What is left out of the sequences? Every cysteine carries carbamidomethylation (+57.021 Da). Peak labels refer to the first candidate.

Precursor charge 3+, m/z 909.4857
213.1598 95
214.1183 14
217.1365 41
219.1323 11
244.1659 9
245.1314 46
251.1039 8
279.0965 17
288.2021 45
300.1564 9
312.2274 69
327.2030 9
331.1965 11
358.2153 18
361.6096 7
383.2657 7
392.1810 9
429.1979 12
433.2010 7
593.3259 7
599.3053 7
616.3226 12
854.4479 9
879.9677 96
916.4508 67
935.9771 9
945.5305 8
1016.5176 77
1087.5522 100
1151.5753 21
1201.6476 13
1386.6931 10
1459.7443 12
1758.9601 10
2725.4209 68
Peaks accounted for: 433.20 is y(3) +EER | 916.45 is y(7) | 879.97 is y(15)^2+ | 1151.58 is y(20)^2+ | 213.16 is b(2) +LV | 312.23 is b(3) +V | 935.98 is y(16)-NH3^2+ | 945.53 is b(18)-H2O^2+ | 383.27 is int VVIA | 429.20 is int IAED | 593.33 is int PPEVVA
Candidate: LVVIAEDVEPPEVVAHLPILCEER, 0.90
Molecular formula: C122H200N30O38S
Calculated monoisotopic mass: 2725.4361 Da
Share of listed intensity explained: 41%
Bonds covered: 6 of 23
Protein match: Large ribosomal subunit protein eL8 (rpl7ae, A0A060HL12)
Observed mass: 2725.435 Da
Residues whose order the peaks leave open: L1-V2, A5-E9, P10-L17, P18-C21, E22-R24

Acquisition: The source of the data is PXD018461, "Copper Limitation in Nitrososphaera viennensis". Organism(s): Nitrososphaera viennensis EN76. Experimental condition: strain: EN76; material: cells; treatment: copper limitation (TETA chelator); time: 13 days; extract: TRIzol protein extract. Digested with trypsin. Instrument: Q Exactive Plus. Note that fragments of known charge are reported as if singly charged.